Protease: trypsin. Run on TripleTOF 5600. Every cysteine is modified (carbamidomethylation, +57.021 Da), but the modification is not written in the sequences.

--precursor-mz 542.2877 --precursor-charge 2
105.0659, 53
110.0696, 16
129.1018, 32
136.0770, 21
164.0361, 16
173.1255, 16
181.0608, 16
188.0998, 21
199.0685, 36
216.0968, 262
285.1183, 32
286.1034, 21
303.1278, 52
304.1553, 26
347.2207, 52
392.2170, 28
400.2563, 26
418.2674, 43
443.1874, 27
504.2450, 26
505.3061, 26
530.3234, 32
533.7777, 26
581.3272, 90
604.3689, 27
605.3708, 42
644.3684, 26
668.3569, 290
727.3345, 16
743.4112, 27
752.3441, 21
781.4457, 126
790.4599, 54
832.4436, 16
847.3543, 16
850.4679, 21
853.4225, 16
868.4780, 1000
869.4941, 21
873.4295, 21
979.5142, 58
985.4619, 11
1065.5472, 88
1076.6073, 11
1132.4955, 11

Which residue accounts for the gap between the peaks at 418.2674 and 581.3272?
The spacing comes out at 163.0598. That corresponds to tyrosine (Y), residue mass 163.0633.

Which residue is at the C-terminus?
K, that is, lysine.

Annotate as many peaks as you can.
418.2674  y4
581.3272  y5 +Y
668.3569  y6 +S
781.4457  y7 +L
868.4780  y8 +S
216.0968  b2 +SQ
303.1278  b3 +S
129.1018  y1-H2O
400.2563  y4-H2O
850.4679  y8-H2O
979.5142  y9-NH3
199.0685  b2-NH3
285.1183  b3-H2O
286.1034  b3-NH3
188.0998  a2
533.7777  p-NH3++
136.0770  immonium Y

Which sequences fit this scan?
SQSLSYASLK (very high)

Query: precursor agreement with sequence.
Error in ppm: +0.1 (calculated m/z 542.2877).

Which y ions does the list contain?
y4, y5, y6, y7 and y8.

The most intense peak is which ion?
The signal at m/z 868.4780 corresponds to y8, namely the last 8 residues (SLSYASLK), charge 1+.

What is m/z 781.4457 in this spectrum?
For m/z 781.4457, the assignment is y7: the last 7 residues (LSYASLK), charge 1+.